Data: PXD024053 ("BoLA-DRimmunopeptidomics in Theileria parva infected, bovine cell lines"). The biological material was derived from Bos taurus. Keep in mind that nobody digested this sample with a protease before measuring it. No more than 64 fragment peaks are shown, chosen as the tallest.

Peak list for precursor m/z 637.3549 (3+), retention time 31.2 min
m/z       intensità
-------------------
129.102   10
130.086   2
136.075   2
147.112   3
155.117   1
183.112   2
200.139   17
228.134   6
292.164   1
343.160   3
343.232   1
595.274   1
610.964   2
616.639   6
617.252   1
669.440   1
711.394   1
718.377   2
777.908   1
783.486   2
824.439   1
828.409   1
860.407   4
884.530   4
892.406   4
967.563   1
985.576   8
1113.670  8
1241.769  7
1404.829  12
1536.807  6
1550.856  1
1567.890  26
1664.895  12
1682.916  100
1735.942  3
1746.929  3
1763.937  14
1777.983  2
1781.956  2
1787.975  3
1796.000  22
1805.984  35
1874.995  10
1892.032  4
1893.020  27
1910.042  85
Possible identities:
  NLDYYKKTTNGRLPVK | 65%
  NIDYYKKTTNGRLPVK | 30%
The sequence fits with Ile and with Leu.
Precursor neutral mass: 1909.043 Da
Ion assignments (top candidate): 147.112 -> y1 | 343.232 -> y3 | 669.440 -> y6 | 783.486 -> y7 | 884.530 -> y8 | 985.576 -> y9 | 1113.670 -> y10 | 1241.769 -> y11 | 1404.829 -> y12 | 1567.890 -> y13 | 1682.916 -> y14 | 1796.000 -> y15 | 228.134 -> b2 | 343.160 -> b3 | 1763.937 -> b15 | 129.102 -> y1-H2O | 130.086 -> y1-NH3 | 967.563 -> y9-H2O | 1550.856 -> y13-NH3 | 1777.983 -> y15-H2O | 200.139 -> a2 | 1735.942 -> a15 | 1910.042 -> parent | 292.164 -> int YK | 136.075 -> imm Y